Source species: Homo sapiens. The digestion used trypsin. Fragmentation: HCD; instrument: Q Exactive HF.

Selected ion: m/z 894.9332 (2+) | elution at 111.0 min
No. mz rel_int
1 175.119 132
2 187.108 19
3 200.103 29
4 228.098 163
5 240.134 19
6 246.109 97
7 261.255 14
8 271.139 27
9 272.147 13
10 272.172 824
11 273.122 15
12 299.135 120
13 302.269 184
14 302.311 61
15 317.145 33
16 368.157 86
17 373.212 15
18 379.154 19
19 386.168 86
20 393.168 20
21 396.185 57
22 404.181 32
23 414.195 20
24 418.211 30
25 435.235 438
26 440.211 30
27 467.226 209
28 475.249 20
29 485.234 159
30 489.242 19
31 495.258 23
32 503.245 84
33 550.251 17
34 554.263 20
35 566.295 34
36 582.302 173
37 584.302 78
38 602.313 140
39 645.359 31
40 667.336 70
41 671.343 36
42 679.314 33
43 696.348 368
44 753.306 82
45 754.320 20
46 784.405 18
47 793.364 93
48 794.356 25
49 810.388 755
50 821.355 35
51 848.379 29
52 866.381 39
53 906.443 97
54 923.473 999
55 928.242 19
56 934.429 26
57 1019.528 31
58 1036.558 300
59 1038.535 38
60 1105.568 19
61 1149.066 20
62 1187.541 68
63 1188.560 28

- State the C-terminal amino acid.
  Arginine, i.e. R.

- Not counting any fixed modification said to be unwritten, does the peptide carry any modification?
  Yes, record trioxidation on C8.

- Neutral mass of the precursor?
  It comes to 1787.852 Da, via (m/z − 1.00728) × 2.

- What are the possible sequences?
  SGTASVVC(triox)LLNNFYPR
How sure: 0.90

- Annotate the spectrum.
  - 175.119: y1
- 187.108: internal SV
- 228.098: b3-H2O
- 246.109: b3
- 272.172: y2
- 299.135: b4-H2O
- 317.145: b4
- 386.168: b5-H2O
- 404.181: b5
- 418.211: y3-NH3
- 435.235: y3
- 475.249: a6
- 485.234: b6-H2O
- 489.242: internal LNNF
- 503.245: b6
- 582.302: y4
- 584.302: b7-H2O
- 602.313: b7
- 679.314: y5-NH3
- 696.348: y5
- 753.306: b8
- 793.364: y6-NH3
- 810.388: y6
- 848.379: b9-H2O
- 866.381: b9
- 906.443: y7-NH3
- 923.473: y7
- 1019.528: y8-NH3
- 1036.558: y8
- 1187.541: y9

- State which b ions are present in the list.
  b3, b4, b5, b6, b7, b8 and b9.

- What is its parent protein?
  Immunoglobulin kappa constant (IGKC, P01834), residues 20 to 35 (shared; other genes: 1).

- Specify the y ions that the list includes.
  y1, y2, y3, y4, y5, y6, y7, y8 and y9.

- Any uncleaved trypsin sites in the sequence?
  Zero missed sites.